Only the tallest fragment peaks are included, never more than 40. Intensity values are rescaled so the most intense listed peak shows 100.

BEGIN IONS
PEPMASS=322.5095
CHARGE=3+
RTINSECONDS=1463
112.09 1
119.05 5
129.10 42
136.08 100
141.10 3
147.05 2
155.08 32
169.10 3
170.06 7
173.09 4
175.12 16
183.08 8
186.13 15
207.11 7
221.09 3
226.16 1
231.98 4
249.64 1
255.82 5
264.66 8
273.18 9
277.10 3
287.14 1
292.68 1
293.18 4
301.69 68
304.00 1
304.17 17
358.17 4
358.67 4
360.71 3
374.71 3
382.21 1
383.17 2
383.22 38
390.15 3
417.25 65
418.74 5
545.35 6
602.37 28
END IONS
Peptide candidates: {"EAYGKLER": 0.99}
Modified residues: none | Theoretical neutral mass: 964.4978 Da | Precursor mass error: +9.2 ppm | Share of listed intensity explained: 76% | Bonds covered: 7 of 7 | Protein match: Rab11 family-interacting protein 4 (RAB11FIP4, Q86YS3) | Protein positions: 406-413 | Species: Homo sapiens | Measured neutral mass: 964.507 Da
Peak annotations:
ion	m/z
immonium R-NH3	112.09
immonium Y	136.08
a2	173.09
y1	175.12
b2-H2O	183.08
internal-GK	186.13
internal-YG	221.09
y6(3+)	255.82
y4-NH3(2+)	264.66
y4(2+)	273.18
y2-NH3	287.14
y5-H2O(2+)	292.68
y5-NH3(2+)	293.18
y5(2+)	301.69
y2	304.17
y6-NH3(2+)	374.71
y6(2+)	383.22
y3	417.25
y7(2+)	418.74
y4	545.35
y5	602.37

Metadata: Sample origin: Homo sapiens. Protease for the digest: trypsin. Frag. method: HCD.